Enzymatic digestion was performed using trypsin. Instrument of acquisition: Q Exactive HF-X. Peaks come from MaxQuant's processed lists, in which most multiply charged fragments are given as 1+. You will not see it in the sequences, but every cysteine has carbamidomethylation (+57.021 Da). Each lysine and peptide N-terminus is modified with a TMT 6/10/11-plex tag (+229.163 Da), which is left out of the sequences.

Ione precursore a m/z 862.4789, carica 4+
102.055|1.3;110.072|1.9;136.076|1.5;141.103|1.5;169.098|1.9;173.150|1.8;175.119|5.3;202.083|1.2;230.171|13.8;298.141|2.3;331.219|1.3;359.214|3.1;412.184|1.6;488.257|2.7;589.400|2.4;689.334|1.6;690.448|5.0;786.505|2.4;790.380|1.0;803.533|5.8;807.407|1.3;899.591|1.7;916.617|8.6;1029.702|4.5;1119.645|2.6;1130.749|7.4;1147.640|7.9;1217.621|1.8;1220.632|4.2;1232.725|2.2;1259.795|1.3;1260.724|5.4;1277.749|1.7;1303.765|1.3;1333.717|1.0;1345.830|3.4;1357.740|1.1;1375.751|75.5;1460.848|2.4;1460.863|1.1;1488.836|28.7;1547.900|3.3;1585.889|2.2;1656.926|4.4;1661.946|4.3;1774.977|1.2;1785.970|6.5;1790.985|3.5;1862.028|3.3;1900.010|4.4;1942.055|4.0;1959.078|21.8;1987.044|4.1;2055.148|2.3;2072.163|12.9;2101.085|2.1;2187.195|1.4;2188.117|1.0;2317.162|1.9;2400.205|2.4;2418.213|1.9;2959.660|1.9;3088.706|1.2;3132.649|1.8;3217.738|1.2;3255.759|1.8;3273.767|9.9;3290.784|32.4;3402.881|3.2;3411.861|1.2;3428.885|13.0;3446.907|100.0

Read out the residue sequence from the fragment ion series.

The precursor sits at m/z 862.4789 with charge 4+, so the neutral mass is 3445.886 Da.

y series, reading in from the C-terminus, initial value water plus a proton (19.018):
y1 175.119: +156.101 = R
y3 589.400: +414.281 = maybe G + K(+229.16); order not shown
y4 690.448: +101.048 = T
y5 803.533: +113.085 = L/I
y6 916.617: +113.084 = L/I
y7 1029.702: +113.085 = L/I
y8 1130.749: +101.047 = T
y9 1259.795: +129.046 = E
y11 1460.863: +201.068 = maybe N + S; order not shown
y12 1547.900: +87.037 = S
y13 1661.946: +114.046 = N
y14 1790.985: +129.039 = E
y15 1862.028: +71.043 = A
y16 1959.078: +97.050 = P
y17 2072.163: +113.085 = L/I
y18 2187.195: +115.032 = D
y 2959.660: +772.465 = residues left unassigned
y 3088.706: +129.046 = E
The gap from the last y ion to the whole peptide (MH+) is 358.19, which corresponds to E with the terminal +229.16

b ladder, starting at 1.007 for a proton, read from the N-terminus:
b1 359.214: +358.207 = E with the terminal +229.16
b2 488.257: +129.043 = E
b4 689.334: +201.077 = maybe N + S; order not shown
b5 790.380: +101.046 = T
b6 1147.640: +357.260 = K(+229.16)
b7 1260.724: +113.084 = L/I
b8 1375.751: +115.027 = D
b9 1488.836: +113.085 = L/I
b10 1585.889: +97.053 = P
b11 1656.926: +71.037 = A
b12 1785.970: +129.044 = E
b13 1900.010: +114.040 = N
b14 1987.044: +87.034 = S
b15 2101.085: +114.041 = N
b16 2188.117: +87.032 = S
b17 2317.162: +129.045 = E
b18 2418.213: +101.051 = T

Putting the steps together: EE(201.077 Da)TKLDLPAENSNSETLLLT(414.281 Da)R. This is not a full sequence. L is written for L/I.

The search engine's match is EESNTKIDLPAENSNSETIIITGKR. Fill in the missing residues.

- SN: calculated 201.075, observed 201.077
- GK[TMT6plex]: calculated 414.279, observed 414.281
Total: 3445.887 Da calculated, 3445.886 Da from the precursor.

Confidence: 99%
Ions assigned: 175.119 (y1), 589.400 (y3), 690.448 (y4), 803.533 (y5), 916.617 (y6), 1029.702 (y7), 1130.749 (y8), 1259.795 (y9), 1460.863 (y11), 1547.900 (y12), 1661.946 (y13), 1790.985 (y14), 1862.028 (y15), 1959.078 (y16), 2072.163 (y17), 2187.195 (y18), 2959.660 (y23), 3088.706 (y24), 359.214 (b1), 488.257 (b2), 689.334 (b4), 790.380 (b5), 1147.640 (b6), 1260.724 (b7), 1375.751 (b8), 1488.836 (b9), 1585.889 (b10), 1656.926 (b11), 1785.970 (b12), 1900.010 (b13), 1987.044 (b14), 2101.085 (b15), 2188.117 (b16), 2317.162 (b17), 2418.213 (b18), 786.505 (y5-NH3), 899.591 (y6-NH3), 1942.055 (y16-NH3), 2055.148 (y17-NH3), 1357.740 (b8-H2O), 2400.205 (b18-H2O), 3255.759 (b24-NH3), 331.219 (a1), 1119.645 (a6), 1232.725 (a7), 1460.848 (a9), 3446.907 (precursor), 141.103 (int. PA-CO), 169.098 (int. PA), 202.083 (int. SN), 298.141 (int. PAE), 412.184 (int. PAEN), 102.055 (E immonium), 230.171 (whole tag)